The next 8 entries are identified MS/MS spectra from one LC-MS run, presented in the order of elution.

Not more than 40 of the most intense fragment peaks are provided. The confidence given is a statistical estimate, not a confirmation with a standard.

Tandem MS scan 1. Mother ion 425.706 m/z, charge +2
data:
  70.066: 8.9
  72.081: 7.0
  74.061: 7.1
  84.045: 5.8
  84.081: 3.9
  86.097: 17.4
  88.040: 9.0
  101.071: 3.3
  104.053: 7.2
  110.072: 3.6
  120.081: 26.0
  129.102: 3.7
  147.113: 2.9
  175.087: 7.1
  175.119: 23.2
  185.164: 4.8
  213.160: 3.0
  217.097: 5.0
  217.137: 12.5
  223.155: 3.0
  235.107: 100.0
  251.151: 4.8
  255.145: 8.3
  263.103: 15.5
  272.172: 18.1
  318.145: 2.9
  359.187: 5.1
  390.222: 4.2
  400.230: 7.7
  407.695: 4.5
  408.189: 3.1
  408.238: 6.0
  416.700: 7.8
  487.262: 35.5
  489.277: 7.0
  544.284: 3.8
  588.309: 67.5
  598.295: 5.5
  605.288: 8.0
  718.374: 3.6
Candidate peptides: {"DFTSQPR": 0.95}
Residues whose order the peaks leave open: D1-F2
Marked peaks: y1 = 175.119, y2 = 272.172, y3 = 400.230, y4 = 487.262, y5 = 588.309, b2 = 263.103, y2-NH3 = 255.145, y6-H2O++ = 359.187, a1 = 88.040, a2 = 235.107, prec-H2O++ = 416.700, immonium P = 70.066, immonium T = 74.061, immonium Q-NH3 = 84.045, immonium Q = 101.071, immonium F = 120.081

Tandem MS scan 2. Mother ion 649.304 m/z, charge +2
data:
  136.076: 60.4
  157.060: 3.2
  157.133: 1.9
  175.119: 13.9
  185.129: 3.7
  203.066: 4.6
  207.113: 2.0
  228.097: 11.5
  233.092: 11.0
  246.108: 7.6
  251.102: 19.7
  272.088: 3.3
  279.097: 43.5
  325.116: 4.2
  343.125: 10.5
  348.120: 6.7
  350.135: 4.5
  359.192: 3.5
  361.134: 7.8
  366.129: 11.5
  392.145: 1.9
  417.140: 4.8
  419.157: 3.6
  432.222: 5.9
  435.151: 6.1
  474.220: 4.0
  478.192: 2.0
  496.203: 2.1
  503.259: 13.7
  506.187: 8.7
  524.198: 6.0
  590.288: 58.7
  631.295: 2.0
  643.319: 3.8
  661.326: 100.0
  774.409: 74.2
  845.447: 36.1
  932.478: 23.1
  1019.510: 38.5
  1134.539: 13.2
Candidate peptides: {"YDSSAIASAQER": 0.99}
Residues whose order the peaks leave open: Q10-E11
Marked peaks: y1 = 175.119, y3 = 432.222, y4 = 503.259, y5 = 590.288, y6 = 661.326, y7 = 774.409, y8 = 845.447, y9 = 932.478, y10 = 1019.510, y11 = 1134.539, b2 = 279.097, b3 = 366.129, b5 = 524.198, y6-H2O = 643.319, b3-H2O = 348.120, b4-H2O = 435.151, b5-H2O = 506.187, a2 = 251.102, a5 = 496.203, internal AI-CO = 157.133, internal AI = 185.129, internal DS = 203.066, internal SSA-H2O = 228.097, internal SSA = 246.108, internal SSAI = 359.192, internal DSSA = 361.134, immonium Y = 136.076

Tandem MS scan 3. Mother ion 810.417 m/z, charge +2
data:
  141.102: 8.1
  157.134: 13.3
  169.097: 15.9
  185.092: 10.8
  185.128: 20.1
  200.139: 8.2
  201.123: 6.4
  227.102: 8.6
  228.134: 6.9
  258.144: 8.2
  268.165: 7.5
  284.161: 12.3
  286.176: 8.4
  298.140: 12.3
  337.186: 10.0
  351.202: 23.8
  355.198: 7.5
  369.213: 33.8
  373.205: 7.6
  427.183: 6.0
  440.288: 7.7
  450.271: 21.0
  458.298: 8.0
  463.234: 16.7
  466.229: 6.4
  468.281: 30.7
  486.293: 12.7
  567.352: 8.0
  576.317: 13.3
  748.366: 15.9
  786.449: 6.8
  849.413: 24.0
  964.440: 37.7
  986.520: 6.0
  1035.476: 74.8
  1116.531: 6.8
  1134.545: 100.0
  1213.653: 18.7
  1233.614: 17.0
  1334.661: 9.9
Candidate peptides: {"ALTTVVADTGDINAMK": 0.99}
Residues whose order the peaks leave open: A1-L2, G10-D11, N13-K16
Marked peaks: y4 = 463.234, y5 = 576.317, y7 = 748.366, y8 = 849.413, y9 = 964.440, y10 = 1035.476, y11 = 1134.545, y12 = 1233.614, y13 = 1334.661, b2 = 185.128, b3 = 286.176, b5 = 486.293, y11-H2O = 1116.531, b3-H2O = 268.165, b4-H2O = 369.213, b5-H2O = 468.281, b6-H2O = 567.352, a2 = 157.134, a5 = 458.298, internal IN-CO = 200.139, internal TV = 201.123, internal IN = 228.134

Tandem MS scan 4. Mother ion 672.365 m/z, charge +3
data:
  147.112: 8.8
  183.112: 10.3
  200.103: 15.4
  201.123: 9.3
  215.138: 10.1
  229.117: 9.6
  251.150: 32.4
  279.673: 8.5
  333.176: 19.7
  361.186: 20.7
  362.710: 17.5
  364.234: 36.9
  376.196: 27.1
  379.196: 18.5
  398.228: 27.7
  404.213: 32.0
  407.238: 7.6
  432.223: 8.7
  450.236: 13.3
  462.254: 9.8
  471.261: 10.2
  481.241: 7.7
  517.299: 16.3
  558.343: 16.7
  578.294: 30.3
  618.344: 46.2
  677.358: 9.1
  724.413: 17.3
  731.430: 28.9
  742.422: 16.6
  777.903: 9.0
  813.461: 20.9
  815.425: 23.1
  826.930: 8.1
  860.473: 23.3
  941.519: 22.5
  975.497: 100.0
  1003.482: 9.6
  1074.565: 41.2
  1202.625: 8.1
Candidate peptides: {"IHIPPPSAQVDEITIAGEK": 0.99}
Residues whose order the peaks leave open: I1-H2, P6-S7, G17-E18
Marked peaks: y1 = 147.112, y3 = 333.176, y4 = 404.213, y5 = 517.299, y6 = 618.344, y7 = 731.430, y8 = 860.473, y9 = 975.497, y10 = 1074.565, y11 = 1202.625, y15++ = 777.903, b2 = 251.150, b3 = 364.234, b5 = 558.343, b5++ = 279.673, b7 = 742.422, b8 = 813.461, b8++ = 407.238, b9 = 941.519, b9++ = 471.261, b7-H2O = 724.413, b7-H2O++ = 362.710, b8-H2O++ = 398.228, b9-H2O++ = 462.254, internal AQ = 200.103, internal IT = 215.138, internal PPPS = 379.196, internal PPPSA = 450.236, internal PPSAQ = 481.241, internal PPPSAQ = 578.294

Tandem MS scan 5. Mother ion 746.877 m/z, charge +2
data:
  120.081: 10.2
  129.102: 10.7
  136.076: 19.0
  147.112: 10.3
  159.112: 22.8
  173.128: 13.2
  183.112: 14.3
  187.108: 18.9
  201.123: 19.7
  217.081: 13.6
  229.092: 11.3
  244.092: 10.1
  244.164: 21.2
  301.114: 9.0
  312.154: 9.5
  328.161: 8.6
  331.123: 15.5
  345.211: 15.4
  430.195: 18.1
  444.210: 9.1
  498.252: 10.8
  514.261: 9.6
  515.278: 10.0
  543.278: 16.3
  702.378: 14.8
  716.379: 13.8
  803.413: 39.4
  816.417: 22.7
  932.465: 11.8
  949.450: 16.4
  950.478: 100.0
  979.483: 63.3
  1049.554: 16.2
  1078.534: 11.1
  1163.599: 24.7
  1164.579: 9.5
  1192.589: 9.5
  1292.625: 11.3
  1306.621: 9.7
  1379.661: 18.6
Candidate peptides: {"ISENVFSLEETPK": 0.99}
Residues whose order the peaks leave open: L8-E10
Marked peaks: y1 = 147.112, y2 = 244.164, y3 = 345.211, y6 = 716.379, y7 = 803.413, y8 = 950.478, y9 = 1049.554, y10 = 1163.599, y11 = 1292.625, y12 = 1379.661, b2 = 201.123, b4 = 444.210, b5 = 543.278, y1-H2O = 129.102, y8-H2O = 932.465, b2-H2O = 183.112, b3-H2O = 312.154, a2 = 173.128, a5 = 515.278, internal SE = 217.081, internal EN = 244.092, internal SEN = 331.123, internal SENV = 430.195, immonium F = 120.081

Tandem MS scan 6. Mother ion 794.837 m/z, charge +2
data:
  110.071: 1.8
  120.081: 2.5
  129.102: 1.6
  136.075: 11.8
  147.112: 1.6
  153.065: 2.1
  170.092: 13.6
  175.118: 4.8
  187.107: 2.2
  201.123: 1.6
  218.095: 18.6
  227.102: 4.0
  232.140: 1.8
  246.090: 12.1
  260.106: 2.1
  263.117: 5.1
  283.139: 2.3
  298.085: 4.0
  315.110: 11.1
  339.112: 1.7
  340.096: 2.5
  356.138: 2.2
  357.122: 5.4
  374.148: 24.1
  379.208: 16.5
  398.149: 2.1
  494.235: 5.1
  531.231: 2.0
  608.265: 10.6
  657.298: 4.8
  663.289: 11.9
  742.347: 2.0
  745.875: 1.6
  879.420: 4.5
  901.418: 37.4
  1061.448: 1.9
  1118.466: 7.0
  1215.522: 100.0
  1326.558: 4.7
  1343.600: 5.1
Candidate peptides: {"NMQPGC(cam)PFYDFGR": 0.99}
Residues whose order the peaks leave open: N1-M2, P7-F8
Marked peaks: y1 = 175.118, y2 = 232.140, y3 = 379.208, y4 = 494.235, y5 = 657.298, y7 = 901.418, y8 = 1061.448, y8++ = 531.231, y9 = 1118.466, y10 = 1215.522, y10++ = 608.265, b2 = 246.090, b3 = 374.148, y11-NH3 = 1326.558, y11-H2O++ = 663.289, b3-H2O = 356.138, b3-NH3 = 357.122, a2 = 218.095, internal MQ = 260.106, internal QPG = 283.139, internal PGC(cam) = 315.110, immonium F = 120.081, immonium Y = 136.075

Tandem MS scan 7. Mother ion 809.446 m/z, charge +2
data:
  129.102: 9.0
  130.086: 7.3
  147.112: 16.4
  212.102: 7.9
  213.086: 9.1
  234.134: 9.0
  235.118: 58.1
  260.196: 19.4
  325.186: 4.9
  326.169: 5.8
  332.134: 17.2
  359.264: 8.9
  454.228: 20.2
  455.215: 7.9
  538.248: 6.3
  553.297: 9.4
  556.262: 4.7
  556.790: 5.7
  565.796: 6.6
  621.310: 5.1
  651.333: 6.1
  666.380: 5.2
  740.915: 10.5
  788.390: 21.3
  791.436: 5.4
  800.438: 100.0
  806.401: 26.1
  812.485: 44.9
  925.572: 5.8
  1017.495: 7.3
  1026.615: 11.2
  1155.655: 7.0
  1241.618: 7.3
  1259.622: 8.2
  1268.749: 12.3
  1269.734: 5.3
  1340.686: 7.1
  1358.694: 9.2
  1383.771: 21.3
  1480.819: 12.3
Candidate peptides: {"HPDLETIPNLEVIK": 0.99}
Residues whose order the peaks leave open: P8-N9
Marked peaks: y1 = 147.112, y2 = 260.196, y3 = 359.264, y7 = 812.485, y8 = 925.572, y9 = 1026.615, y10 = 1155.655, y11 = 1268.749, y12 = 1383.771, y13 = 1480.819, y13++ = 740.915, b2 = 235.118, b7 = 806.401, b9 = 1017.495, b10++ = 565.796, b11 = 1259.622, b12 = 1358.694, y1-H2O = 129.102, y1-NH3 = 130.086, b3-H2O = 332.134, b7-H2O = 788.390, b10-H2O++ = 556.790, b11-H2O = 1241.618, b11-H2O++ = 621.310, b12-H2O = 1340.686, prec-H2O++ = 800.438, internal PN = 212.102, internal PD = 213.086, internal IPN = 325.186, internal PDL = 326.169, internal PNLE = 454.228, internal PDLE = 455.215, internal PNLEV = 553.297, internal PDLET = 556.262, internal PNLEVI = 666.380

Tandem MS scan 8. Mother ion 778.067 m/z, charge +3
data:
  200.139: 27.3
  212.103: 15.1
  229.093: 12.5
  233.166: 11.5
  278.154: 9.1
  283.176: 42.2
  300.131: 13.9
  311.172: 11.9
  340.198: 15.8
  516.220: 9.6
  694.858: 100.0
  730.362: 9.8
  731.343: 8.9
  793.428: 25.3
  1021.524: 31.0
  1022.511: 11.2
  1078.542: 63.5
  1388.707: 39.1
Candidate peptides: {"NNASFITPVPGGVGPMTVAMLMK": 0.90}
Residues whose order the peaks leave open: S4-V9, P10-V13, P15-M16, T17-L21, M22-K23
Marked peaks: y2 = 278.154, y7 = 793.428, y9 = 1021.524, y10 = 1078.542, y14 = 1388.707, y14++ = 694.858, b2 = 229.093, b3 = 300.131, b5-H2O = 516.220, b7-H2O = 730.362, b7-NH3 = 731.343, internal PGG = 212.103, internal VPGG = 311.172

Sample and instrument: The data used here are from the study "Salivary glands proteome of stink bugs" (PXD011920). Sample details: material: salivary glands (mature females); extract: soluble protein, trypsin digest. Proteins were digested with trypsin. Acquisition instrument: Q Exactive Plus.